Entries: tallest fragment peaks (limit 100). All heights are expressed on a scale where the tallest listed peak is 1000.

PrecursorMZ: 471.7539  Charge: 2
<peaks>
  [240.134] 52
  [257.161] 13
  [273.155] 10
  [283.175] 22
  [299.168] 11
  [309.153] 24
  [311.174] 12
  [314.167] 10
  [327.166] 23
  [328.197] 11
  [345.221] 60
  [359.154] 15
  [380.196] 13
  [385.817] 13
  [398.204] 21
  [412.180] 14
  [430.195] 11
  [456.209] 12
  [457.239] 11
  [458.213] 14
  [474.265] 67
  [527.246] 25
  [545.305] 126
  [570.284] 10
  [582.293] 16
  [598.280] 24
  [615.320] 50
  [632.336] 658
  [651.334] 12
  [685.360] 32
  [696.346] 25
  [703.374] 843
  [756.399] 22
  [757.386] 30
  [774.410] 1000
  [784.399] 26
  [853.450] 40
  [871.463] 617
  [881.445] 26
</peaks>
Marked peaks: 345.221 is y3 +AVR | 474.265 is y4 +E | 545.305 is y5 +A | 273.155 is y5++ | 632.336 is y6 +S | 703.374 is y7 +A | 774.410 is y8 +A | 871.463 is y9 +P | 240.134 is b3 +APA | 311.174 is b4 +A | 398.204 is b5 +S | 598.280 is b7 +AE | 257.161 is y2-NH3 | 328.197 is y3-NH3 | 457.239 is y4-NH3 | 685.360 is y7-H2O | 756.399 is y8-H2O | 757.386 is y8-NH3 | 853.450 is y9-H2O | 380.196 is b5-H2O | 283.175 is a4 | 570.284 is a7 | 327.166 is int PAAS | 359.154 is int ASAE | 527.246 is int PAASAE
Peptide matches:
  APAASAEAVR (confidence 99%)
Intensity explained: 93% | Bonds covered: 7 of 9 | Source protein: 2-oxoglutarate dehydrogenase E1 component (sucA, A0A0H3C4B5) | Taxon: Caulobacter vibrioides | Observed mass: 941.493 Da | Residues whose order the peaks leave open: A8-R10

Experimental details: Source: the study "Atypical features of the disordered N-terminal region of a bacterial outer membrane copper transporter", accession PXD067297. The origin of the sample is Caulobacter vibrioides NA1000. The sample: strain: NA1000; medium: PYE. Proteins were cut into peptides with trypsin. Tandem mass spectra were obtained on timsTOF Pro.